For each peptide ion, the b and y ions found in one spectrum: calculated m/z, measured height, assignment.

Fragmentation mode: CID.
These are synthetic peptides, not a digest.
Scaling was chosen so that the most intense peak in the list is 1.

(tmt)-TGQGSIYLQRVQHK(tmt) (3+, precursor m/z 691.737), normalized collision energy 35
#1 Mz 257.1710 Int 0.05 y(2)++
#2 Mz 321.2003 Int 0.03 y(3)++
#3 Mz 331.2179 Int 0.16 b(1)
#4 Mz 370.7345 Int 0.05 y(4)++
#5 Mz 376.2757 Int 0.71 y(1)
#6 Mz 388.2393 Int 0.08 b(2)
#7 Mz 448.7850 Int 0.11 y(5)++
#8 Mz 512.8143 Int 0.05 y(6)++
#9 Mz 513.3347 Int 0.50 y(2)
#10 Mz 516.2979 Int 0.16 b(3)
#11 Mz 569.3563 Int 0.08 y(7)++
#12 Mz 573.3194 Int 0.08 b(4)
#13 Mz 641.3932 Int 0.34 y(3)
#14 Mz 650.8880 Int 0.32 y(8)++
#15 Mz 660.3514 Int 0.58 b(5)
#16 Mz 667.3749 Int 0.82 b(10)++
#17 Mz 707.4301 Int 0.13 y(9)++
#18 Mz 716.9091 Int 0.16 b(11)++
#19 Mz 740.4617 Int 0.32 y(4)
#20 Mz 750.9460 Int 0.11 y(10)++
#21 Mz 773.4355 Int 0.32 b(6)
#22 Mz 779.4568 Int 0.47 y(11)++
#23 Mz 780.9384 Int 0.24 b(12)++
#24 Mz 843.4861 Int 0.18 y(12)++
#25 Mz 849.4679 Int 0.87 b(13)++
#26 Mz 871.9968 Int 1.00 y(13)++
#27 Mz 896.5627 Int 0.03 y(5)
#28 Mz 936.4988 Int 0.34 b(7)
#29 Mz 1024.6213 Int 0.03 y(6)
#30 Mz 1049.5829 Int 0.16 b(8)
#31 Mz 1177.6415 Int 0.05 b(9)
#32 Mz 1560.8695 Int 0.05 b(12)

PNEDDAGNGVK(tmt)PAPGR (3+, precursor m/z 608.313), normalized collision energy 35
#1 Mz 212.1030 Int 0.09 b(2)
#2 Mz 329.1932 Int 0.14 y(3)
#3 Mz 341.1456 Int 0.09 b(3)
#4 Mz 400.2303 Int 0.02 y(4)
#5 Mz 427.7741 Int 0.33 y(6)++
#6 Mz 456.1725 Int 0.11 b(4)
#7 Mz 477.3083 Int 0.05 y(7)++
#8 Mz 497.2831 Int 0.38 y(5)
#9 Mz 505.8191 Int 0.18 y(8)++
#10 Mz 562.8405 Int 0.14 y(9)++
#11 Mz 571.1995 Int 0.21 b(5)
#12 Mz 591.3513 Int 0.51 y(10)++
#13 Mz 626.8698 Int 0.74 y(11)++
#14 Mz 642.2366 Int 0.03 b(6)
#15 Mz 663.8280 Int 0.14 b(11)++
#16 Mz 684.3833 Int 0.54 y(12)++
#17 Mz 699.2580 Int 0.02 b(7)
#18 Mz 712.3544 Int 0.01 b(12)++
#19 Mz 741.8967 Int 0.58 y(13)++
#20 Mz 747.8729 Int 0.13 b(13)++
#21 Mz 796.3993 Int 0.03 b(14)++
#22 Mz 806.4180 Int 1.00 y(14)++
#23 Mz 813.3010 Int 0.02 b(8)
#24 Mz 824.9100 Int 0.02 b(15)++
#25 Mz 854.5410 Int 0.10 y(6)
#26 Mz 863.4395 Int 0.60 y(15)++
#27 Mz 953.6094 Int 0.01 y(7)
#28 Mz 969.3908 Int 0.02 b(10)

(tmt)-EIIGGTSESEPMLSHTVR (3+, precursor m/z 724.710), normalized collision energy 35
#1 Mz 256.6506 Int 0.01 y(4)++
#2 Mz 356.7086 Int 0.03 y(6)++
#3 Mz 359.2128 Int 0.02 b(1)
#4 Mz 375.2350 Int 0.07 y(3)
#5 Mz 422.2289 Int 0.01 y(7)++
#6 Mz 470.7553 Int 0.49 y(8)++
#7 Mz 472.2969 Int 0.12 b(2)
#8 Mz 512.2939 Int 0.12 y(4)
#9 Mz 535.2766 Int 0.02 y(9)++
#10 Mz 578.7926 Int 0.08 y(10)++
#11 Mz 585.3809 Int 0.15 b(3)
#12 Mz 599.3260 Int 0.28 y(5)
#13 Mz 642.4024 Int 0.10 b(4)
#14 Mz 643.3139 Int 0.04 y(11)++
#15 Mz 686.8299 Int 0.06 y(12)++
#16 Mz 699.4238 Int 0.14 b(5)
#17 Mz 712.4100 Int 0.21 y(6)
#18 Mz 765.8645 Int 0.02 y(14)++
#19 Mz 794.3752 Int 0.02 y(15)++
#20 Mz 800.4716 Int 0.26 b(6)
#21 Mz 843.4506 Int 0.07 y(7)
#22 Mz 850.9172 Int 0.02 y(16)++
#23 Mz 887.5035 Int 0.08 b(7)
#24 Mz 899.4482 Int 0.03 b(15)++
#25 Mz 907.4593 Int 0.03 y(17)++
#26 Mz 940.5033 Int 1.00 y(8)
#27 Mz 949.9720 Int 0.05 b(16)++
#28 Mz 999.5062 Int 0.03 b(17)++
#29 Mz 1016.5461 Int 0.13 b(8)
#30 Mz 1069.5459 Int 0.06 y(9)
#31 Mz 1103.5781 Int 0.06 b(9)
#32 Mz 1156.5779 Int 0.11 y(10)
#33 Mz 1232.6207 Int 0.25 b(10)
#34 Mz 1285.6205 Int 0.02 y(11)
#35 Mz 1372.6526 Int 0.01 y(12)
#36 Mz 1460.7140 Int 0.02 b(12)

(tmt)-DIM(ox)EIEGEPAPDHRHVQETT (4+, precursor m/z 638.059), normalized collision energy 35
#1 Mz 345.1971 Int 0.02 b(1)
#2 Mz 458.2812 Int 0.04 b(2)
#3 Mz 463.2286 Int 0.05 y(12)+++
#4 Mz 504.2545 Int 0.01 y(8)++
#5 Mz 568.2642 Int 0.04 y(15)+++
#6 Mz 605.3166 Int 0.08 b(3)
#7 Mz 605.9589 Int 0.10 y(16)+++
#8 Mz 610.2944 Int 0.03 y(10)++
#9 Mz 612.6313 Int 0.01 b(14)+++
#10 Mz 694.3393 Int 0.96 y(12)++
#11 Mz 734.3592 Int 0.43 b(4)
#12 Mz 735.6796 Int 0.15 y(19)+++
#13 Mz 758.8606 Int 0.08 y(13)++
#14 Mz 787.3713 Int 0.99 y(14)++
#15 Mz 810.7234 Int 0.03 b(19)+++
#16 Mz 847.4433 Int 0.14 b(5)
#17 Mz 851.8926 Int 1.00 y(15)++
#18 Mz 908.4346 Int 0.05 y(16)++
#19 Mz 972.9559 Int 0.04 y(17)++
#20 Mz 976.4858 Int 0.05 b(6)
#21 Mz 1007.5017 Int 0.01 y(8)
#22 Mz 1033.5073 Int 0.01 b(7)